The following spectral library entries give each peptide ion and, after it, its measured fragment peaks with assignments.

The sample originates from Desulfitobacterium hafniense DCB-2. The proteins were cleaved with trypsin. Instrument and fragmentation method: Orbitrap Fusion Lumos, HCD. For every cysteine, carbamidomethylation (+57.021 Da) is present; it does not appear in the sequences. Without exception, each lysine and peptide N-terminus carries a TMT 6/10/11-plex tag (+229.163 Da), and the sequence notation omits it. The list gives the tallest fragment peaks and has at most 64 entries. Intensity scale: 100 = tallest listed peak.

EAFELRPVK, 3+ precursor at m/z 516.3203
110.072 24
111.045 10
115.087 10
115.116 11
120.081 13 imm. F
133.087 17
136.076 11
171.122 11
175.120 30
175.129 9
178.254 58
230.171 100 cleaved tag
253.167 18
270.193 10
273.214 14
301.209 26
315.261 12
343.256 25
358.231 35
359.215 12 b(1)
376.278 40 y(1)
383.217 20
391.290 51
392.274 10
414.294 38
421.297 71 y(5) 2+
429.305 43
430.254 15 b(2)
440.286 11
457.300 87
488.280 15 b(6) 2+
496.970 9
507.842 34
527.379 19
549.327 11 a(3)
570.384 83
572.343 15
572.400 76 y(3)
577.323 31 b(3)
594.872 10 y(8) 2+
595.344 10
595.375 12 y(8) 2+ iso1
595.848 21
634.364 10
641.422 67
659.433 14
678.369 13 a(4)
686.901 14
694.912 45
695.414 88
706.365 68 b(4)
711.475 14 y(4)-NH3
763.406 16
787.527 18
858.565 89
861.573 39
862.572 60
902.582 22
904.585 12
918.577 12
947.529 10
1230.687 14
1231.693 16
1236.709 12
Chance of being right: 99%

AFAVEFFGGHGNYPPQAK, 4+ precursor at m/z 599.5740
110.072 34 imm. H
120.081 31 imm. F
136.076 28 imm. Y
178.248 10
178.254 100
226.120 9 int PQ
227.697 7
230.171 25 cleaved tag
234.099 7
273.213 7 a(1)
301.209 10 b(1)
309.132 10 int HGN
327.962 6
335.138 7 int GNY
343.255 6
345.977 6
376.278 29 y(1)
378.155 6
447.316 67 y(2)
448.278 13 b(2)
473.509 6
486.308 13
516.375 7
519.317 38 b(3)
558.349 19 y(3)-NH3
575.375 22 y(3)
586.240 10
590.389 6 a(4)
618.385 21 b(4)
632.840 13
637.393 9
646.840 12 b(10) 2+
672.429 53 y(4)
675.347 8 b(11) 2+
675.851 15
709.862 11
711.133 6
718.374 16
718.875 21
723.867 6
732.371 30 b(12) 2+
732.873 61
747.428 28 b(5)
762.217 6
769.479 8 y(5)
772.953 6
775.807 6
799.904 13
813.401 6
813.904 16 b(13) 2+
814.406 25 b(13) 2+ iso1
885.378 6
894.497 18 b(6)
910.646 7
951.996 6
972.573 7
1013.579 6
1041.570 7 b(7)
1042.571 14
1052.276 6
1061.571 6
1098.588 9 b(8)
1155.608 27 b(9)
1485.984 6
Chance of being right: 99%

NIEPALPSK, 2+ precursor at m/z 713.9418
120.081 4
141.103 3 int PA-CO
169.098 6 int PA
173.150 4
175.157 2
176.160 5
178.252 9
186.154 4
188.160 6
230.171 80 cleaved tag
230.178 4
247.198 2
248.182 2
273.214 5
282.183 4 int PAL
298.141 2 int EPA
315.261 2
316.220 13 a(1)
343.256 5
344.215 65 b(1)
345.199 6
376.278 28 y(1)
377.702 3
402.236 5
405.247 2
406.244 3
414.294 4
429.305 26 a(2)
456.316 2
457.300 32 b(2)
463.311 7 y(2)
523.347 2
542.316 4
542.353 4 y(3)-H2O
558.348 17 a(3)
560.364 100 y(3)
569.316 3 b(3)-NH3
586.343 58 b(3)
604.365 3
671.361 4
673.448 18 y(4)
683.398 11 b(4)
704.935 2 precursor-H2O 2+
705.419 5
726.439 11 a(5)
744.409 2
744.487 5 y(5)
754.434 32 b(5)
772.409 3
791.438 2
839.523 9 a(6)
841.539 49 y(6)
843.444 5
867.518 20 b(6)
952.571 6 y(7)-H2O
970.582 8 y(7)
1082.645 4
1083.665 5 y(8)
1197.702 4
1251.722 2
1252.721 3
1268.741 14
1271.748 8
1272.747 8
Chance of being right: 99%